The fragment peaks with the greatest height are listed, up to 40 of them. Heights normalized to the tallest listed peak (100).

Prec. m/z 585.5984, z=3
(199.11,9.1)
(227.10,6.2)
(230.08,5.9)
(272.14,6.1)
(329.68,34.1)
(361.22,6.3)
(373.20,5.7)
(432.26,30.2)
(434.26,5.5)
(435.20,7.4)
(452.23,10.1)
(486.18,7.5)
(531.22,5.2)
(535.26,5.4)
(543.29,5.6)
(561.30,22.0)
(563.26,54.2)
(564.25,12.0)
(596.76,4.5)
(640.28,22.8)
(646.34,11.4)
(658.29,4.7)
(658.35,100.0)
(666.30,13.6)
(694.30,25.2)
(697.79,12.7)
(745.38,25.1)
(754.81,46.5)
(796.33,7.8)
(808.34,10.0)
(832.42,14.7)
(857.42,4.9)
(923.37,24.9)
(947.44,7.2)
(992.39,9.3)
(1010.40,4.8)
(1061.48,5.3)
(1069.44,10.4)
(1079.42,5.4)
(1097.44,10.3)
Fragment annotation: {"199.11": "int. PE-CO", "227.10": "int. PE", "230.08": "int. ND", "272.14": "b2", "329.68": "y6²⁺", "361.22": "y3", "373.20": "y7²⁺", "432.26": "y4", "435.20": "b3", "535.26": "a4", "543.29": "y5-H2O", "561.30": "y5", "563.26": "b4", "596.76": "y11²⁺", "658.35": "y6", "666.30": "a5", "694.30": "b5", "745.38": "y7", "808.34": "b6", "832.42": "y8", "923.37": "b7", "947.44": "y9", "992.39": "b8-H2O", "1010.40": "b8", "1061.48": "y10", "1069.44": "a9", "1079.42": "b9-H2O", "1097.44": "b9"}
Leading candidate: RDYQMNDSSPEASVR (confidence 0.99)
Modifications: none | Elemental formula: C70H111N23O28S | Error: +2.5 ppm | Matched intensity: 76% | Cleavages seen: 11 of 14 | Precursor neutral mass: 1753.773 Da | Order taken from the database: R1-D2, S13-R15

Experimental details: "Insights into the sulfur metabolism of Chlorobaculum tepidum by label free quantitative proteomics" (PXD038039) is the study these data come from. The sample was obtained from Chlorobaculum tepidum TLS. Sample details: material: whole cell lysate; time: 20 hours post incubation. The sample was digested using trypsin. Fragmentation = HCD.